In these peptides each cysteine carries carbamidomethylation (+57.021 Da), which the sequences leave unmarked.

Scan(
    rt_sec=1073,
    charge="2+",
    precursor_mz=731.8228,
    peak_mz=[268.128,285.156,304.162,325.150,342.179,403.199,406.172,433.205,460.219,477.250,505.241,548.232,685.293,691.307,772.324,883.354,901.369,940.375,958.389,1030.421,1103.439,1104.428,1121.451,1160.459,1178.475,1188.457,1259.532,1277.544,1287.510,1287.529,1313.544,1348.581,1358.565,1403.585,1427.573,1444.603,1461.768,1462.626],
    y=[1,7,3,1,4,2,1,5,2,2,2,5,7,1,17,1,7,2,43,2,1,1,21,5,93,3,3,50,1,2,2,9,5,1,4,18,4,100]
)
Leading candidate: NAVGYGESHDEER 90%
PTMs: none
Chemical formula: C59H87N19O25
Mass error: +13.0 ppm
Cleavages seen: 11 of 12
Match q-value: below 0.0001
Observed mass: 1461.631 Da
Order not shown by the fragments: E12-R13
Fragment annotation: 304.162 = y2; 433.205 = y3; 548.232 = y4; 685.293 = y5; 772.324 = y6; 901.369 = y7; 958.389 = y8; 1121.451 = y9; 1178.475 = y10; 1277.544 = y11; 1348.581 = y12; 285.156 = b3; 342.179 = b4; 505.241 = b5; 691.307 = b7; 1030.421 = b10; 883.354 = y7-H2O; 940.375 = y8-H2O; 1103.439 = y9-H2O; 1104.428 = y9-NH3; 1160.459 = y10-H2O; 1259.532 = y11-H2O; 268.128 = b3-NH3; 325.150 = b4-NH3; 477.250 = a5; 1462.626 = parent

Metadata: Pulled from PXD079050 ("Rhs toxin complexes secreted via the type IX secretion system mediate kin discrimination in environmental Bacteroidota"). The sample comes from Chryseobacterium nematophagum. Recorded for this sample: material: culture supernatant (secreted proteins); genotype: wild type; time: overnight culture; extract: TCA precipitation. The protein sample was treated with trypsin for digestion. Source instrument: timsTOF HT.